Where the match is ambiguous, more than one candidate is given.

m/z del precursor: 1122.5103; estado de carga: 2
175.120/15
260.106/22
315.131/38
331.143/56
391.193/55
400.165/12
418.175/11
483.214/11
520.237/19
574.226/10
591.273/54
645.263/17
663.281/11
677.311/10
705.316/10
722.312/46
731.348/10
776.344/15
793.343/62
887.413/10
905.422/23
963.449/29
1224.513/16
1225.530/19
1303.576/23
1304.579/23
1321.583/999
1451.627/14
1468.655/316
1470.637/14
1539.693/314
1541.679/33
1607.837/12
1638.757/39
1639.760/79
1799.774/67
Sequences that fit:
1. LSSSAC[Carbamidomethyl]VAFPTC[Carbamidomethyl]GLAMAESER - firm, 99%
Error: +1.8 ppm; From protein: Sulfite reductase [NADPH] subunit beta (SMACR_07163, A0A8S8ZTY8); Protein positions: 1389-1409; Taxon: Sordaria macrospora; Order taken from the database: L1-C6, P10-C12, G13-L14, S19-E20
Fragment assignments:
1321.58 y_12
1468.66 y_13
1539.69 y_14
793.34 y_7
331.14 internal AC[Carbamidomethyl]V
391.19 y_3
591.27 y_5
722.31 y_6
1638.76 y_15
963.45 y_9
1304.58 y_12-H2O isotope
905.42 b_9-H2O
1303.58 y_12-H2O
260.11 internal C[Carbamidomethyl]V
520.24 y_4
175.12 y_1
1451.63 y_13-NH3
418.18 internal SAC[Carbamidomethyl]V
705.32 b_7

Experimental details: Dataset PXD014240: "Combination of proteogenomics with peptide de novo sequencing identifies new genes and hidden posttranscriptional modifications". Taxonomy: Sordaria macrospora. Experimental condition: strain: R19027 (wild type); genotype: wild type; genome: PRJNA391581; material: mycelium; time: 7 days; medium: BMM liquid medium; method: trypsin digestion, pH 8. Proteolytic enzyme: trypsin.